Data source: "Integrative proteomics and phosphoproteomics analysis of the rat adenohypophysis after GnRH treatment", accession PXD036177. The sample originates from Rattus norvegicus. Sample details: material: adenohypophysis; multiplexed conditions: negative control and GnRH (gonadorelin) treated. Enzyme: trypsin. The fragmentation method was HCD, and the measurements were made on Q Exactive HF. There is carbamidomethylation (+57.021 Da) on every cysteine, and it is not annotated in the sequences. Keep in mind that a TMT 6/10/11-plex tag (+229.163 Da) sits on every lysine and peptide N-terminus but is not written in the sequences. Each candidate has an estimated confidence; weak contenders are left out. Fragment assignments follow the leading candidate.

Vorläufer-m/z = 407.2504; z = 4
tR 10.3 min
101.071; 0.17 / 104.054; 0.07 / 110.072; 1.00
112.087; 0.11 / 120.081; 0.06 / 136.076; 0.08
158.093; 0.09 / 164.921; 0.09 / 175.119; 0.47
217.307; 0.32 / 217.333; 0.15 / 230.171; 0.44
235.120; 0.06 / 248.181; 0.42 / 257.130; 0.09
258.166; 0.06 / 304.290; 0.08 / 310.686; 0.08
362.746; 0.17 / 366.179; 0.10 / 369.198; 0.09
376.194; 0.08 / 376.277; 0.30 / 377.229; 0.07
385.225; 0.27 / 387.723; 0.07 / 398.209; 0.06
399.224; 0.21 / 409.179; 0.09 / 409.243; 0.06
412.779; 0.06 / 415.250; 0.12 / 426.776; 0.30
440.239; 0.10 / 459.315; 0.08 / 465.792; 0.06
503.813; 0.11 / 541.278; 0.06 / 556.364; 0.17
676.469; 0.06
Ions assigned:
376.277 → y1
310.686 → y3++
387.723 → y5++
362.746 → b2++
426.776 → b3++
503.813 → b5++
459.315 → y2-CH4SO
556.364 → y3-CH4SO
101.071 → Q immonium
104.054 → M immonium
110.072 → H immonium
230.171 → cleaved tag
Possible identities: {"HKQPGPM[Oxidation]K": "fairly high"}
Molecular formula: C64[13C]12H127N16[15N]3O17S | Calculated mass: 1624.9692 Da | Precursor error: +2.0 ppm | Share of listed intensity explained: 45% | Cleavages seen: 4 of 7 | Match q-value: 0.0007 | Species: Rattus norvegicus | Neutral mass: 1624.972 Da | Order not shown by the fragments: H1-K2, P4-G5, P6-M7